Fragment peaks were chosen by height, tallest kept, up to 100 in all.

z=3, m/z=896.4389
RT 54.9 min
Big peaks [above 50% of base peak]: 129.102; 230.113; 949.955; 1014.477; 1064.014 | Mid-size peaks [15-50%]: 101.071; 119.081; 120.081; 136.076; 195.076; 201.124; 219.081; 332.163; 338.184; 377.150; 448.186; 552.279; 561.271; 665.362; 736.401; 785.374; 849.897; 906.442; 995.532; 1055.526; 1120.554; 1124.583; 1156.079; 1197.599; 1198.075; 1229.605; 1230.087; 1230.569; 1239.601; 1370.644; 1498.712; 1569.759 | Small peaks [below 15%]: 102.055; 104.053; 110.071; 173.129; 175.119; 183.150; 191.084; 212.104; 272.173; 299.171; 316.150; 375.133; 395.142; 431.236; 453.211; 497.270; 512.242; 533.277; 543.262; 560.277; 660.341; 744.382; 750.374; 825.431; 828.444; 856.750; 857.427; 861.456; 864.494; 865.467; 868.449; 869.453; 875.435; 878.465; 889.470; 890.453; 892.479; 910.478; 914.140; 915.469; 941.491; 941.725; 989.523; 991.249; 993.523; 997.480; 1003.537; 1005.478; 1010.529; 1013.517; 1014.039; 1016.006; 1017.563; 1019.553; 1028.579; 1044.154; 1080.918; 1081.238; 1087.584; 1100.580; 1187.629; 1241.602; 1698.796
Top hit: TQM(ox)ALVESIEAQMDEMKAIVDRY (90%)
Modified residues: oxidation on M3
Elemental formula: C113H187N29O40S3
Precursor error: +11.0 ppm
Intensity explained: 62%
Bond coverage: 20 of 22
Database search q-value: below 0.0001
Protein: Aminoglycoside phosphotransferase domain-containing protein (Amuc_0030, B2UL88)
Species: Akkermansia muciniphila
Residues whose order the peaks leave open: T1-Q2, R22-Y23
Peak assignments: 338.18 (y2); 453.21 (y3); 552.28 (y4); 665.36 (y5); 736.40 (y6); 864.49 (y7); 995.53 (y8); 1124.58 (y9); 1239.60 (y10); 1370.64 (y11); 1498.71 (y12); 1569.76 (y13); 785.37 (y13++); 1698.80 (y14); 849.90 (y14++); 906.44 (y15++); 949.96 (y16++); 1014.48 (y17++); 1064.01 (y18++); 1120.55 (y19++); 1156.08 (y20++); 1229.61 (y21++); 230.11 (b2); 377.15 (b3); 448.19 (b4); 561.27 (b5); 660.34 (b6); 1005.48 (y17-H2O++); 1197.60 (y21-CH4SO++); 212.10 (b2-H2O); 497.27 (b5-CH4SO); 543.26 (b5-H2O); 533.28 (a5); 173.13 (int(SI-CO)); 191.08 (int(M(ox)A-CO)); 201.12 (int(SI)); 219.08 (int(M(ox)A)); 316.15 (int(VES)); 332.16 (int(M(ox)AL)); 375.13 (int(QMD)); 431.24 (int(M(ox)ALV)); 101.07 (Imm-Q); 102.06 (Imm-E); 104.05 (Imm-M); 136.08 (Imm-Y)

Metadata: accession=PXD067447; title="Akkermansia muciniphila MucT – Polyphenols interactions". The specimen is from Akkermansia muciniphila ATCC BAA-835. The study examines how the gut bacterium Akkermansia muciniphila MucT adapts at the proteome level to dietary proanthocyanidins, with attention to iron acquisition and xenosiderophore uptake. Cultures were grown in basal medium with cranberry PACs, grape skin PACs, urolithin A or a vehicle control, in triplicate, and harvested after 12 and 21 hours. Experimental condition: strain: MucT (ATCC BAA-835); material: cells; medium: basal medium; treatment: vehicle control; time: 21 h. Proteolytic enzyme: trypsin. Fragment spectra were generated by HCD and measured on Orbitrap Exploris 480.